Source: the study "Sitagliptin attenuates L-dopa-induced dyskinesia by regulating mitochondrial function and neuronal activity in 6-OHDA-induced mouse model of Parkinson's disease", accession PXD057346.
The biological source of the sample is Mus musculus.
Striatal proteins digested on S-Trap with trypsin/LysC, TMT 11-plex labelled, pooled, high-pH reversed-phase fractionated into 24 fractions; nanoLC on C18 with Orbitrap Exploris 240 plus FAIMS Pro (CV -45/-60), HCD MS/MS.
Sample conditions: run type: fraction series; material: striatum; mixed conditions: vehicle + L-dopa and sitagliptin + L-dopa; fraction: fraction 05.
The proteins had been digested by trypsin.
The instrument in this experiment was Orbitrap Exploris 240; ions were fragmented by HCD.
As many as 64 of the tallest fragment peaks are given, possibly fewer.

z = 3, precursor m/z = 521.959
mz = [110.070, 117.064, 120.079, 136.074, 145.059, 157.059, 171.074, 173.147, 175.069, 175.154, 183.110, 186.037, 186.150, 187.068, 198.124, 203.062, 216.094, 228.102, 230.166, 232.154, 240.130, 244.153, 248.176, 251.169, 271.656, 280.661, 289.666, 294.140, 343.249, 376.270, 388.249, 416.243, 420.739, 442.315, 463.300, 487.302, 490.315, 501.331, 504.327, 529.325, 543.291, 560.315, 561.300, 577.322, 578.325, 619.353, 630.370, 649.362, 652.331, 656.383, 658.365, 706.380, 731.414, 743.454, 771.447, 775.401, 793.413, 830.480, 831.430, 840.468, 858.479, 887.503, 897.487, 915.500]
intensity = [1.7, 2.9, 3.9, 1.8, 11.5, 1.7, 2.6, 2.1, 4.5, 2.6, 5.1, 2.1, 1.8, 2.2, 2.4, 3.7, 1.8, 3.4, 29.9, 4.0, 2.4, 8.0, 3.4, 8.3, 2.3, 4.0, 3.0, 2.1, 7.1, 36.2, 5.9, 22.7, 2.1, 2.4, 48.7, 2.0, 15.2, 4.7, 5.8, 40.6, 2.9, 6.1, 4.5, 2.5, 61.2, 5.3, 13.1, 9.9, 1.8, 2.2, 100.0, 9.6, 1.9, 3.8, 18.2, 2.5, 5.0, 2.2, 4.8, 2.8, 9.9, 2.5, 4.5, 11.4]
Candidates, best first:
- (+229.16)-WLELSGAN(+0.98)SK(+229.16), 0.99
Mods: a TMT 6/10/11-plex tag on the N-terminus, deamidation on N8 and a TMT 6/10/11-plex tag on K10
Molecular formula: C65[13C]8H116N14[15N]2O21
Backbone bonds with an ion: 9 of 9
Organism: Mus musculus
Precursor neutral mass: 1562.855 Da
Order not fixed by the main ion series: none
Assigned peaks: 117.064 (internal-SG-CO), 145.059 (internal-SG), 175.069 (internal-N(+0.98)S-CO), 187.068 (internal-AN(+0.98)), 203.062 (internal-N(+0.98)S), 216.094 (internal-SGA), 230.166 (tag ion), 232.154 (y2++), 280.661 (y3-H2O++), 289.666 (y3++), 376.270 (y1), 388.249 (a1), 416.243 (b1), 463.300 (y2), 501.331 (a2), 529.325 (b2), 560.315 (y3-H2O), 561.300 (y3-NH3), 578.325 (y3), 630.370 (a3), 649.362 (y4), 658.365 (b3), 706.380 (y5), 743.454 (a4), 771.447 (b4), 775.401 (y6-H2O), 793.413 (y6), 830.480 (a5), 840.468 (b5-H2O), 858.479 (b5), 887.503 (a6), 897.487 (b6-H2O), 915.500 (b6)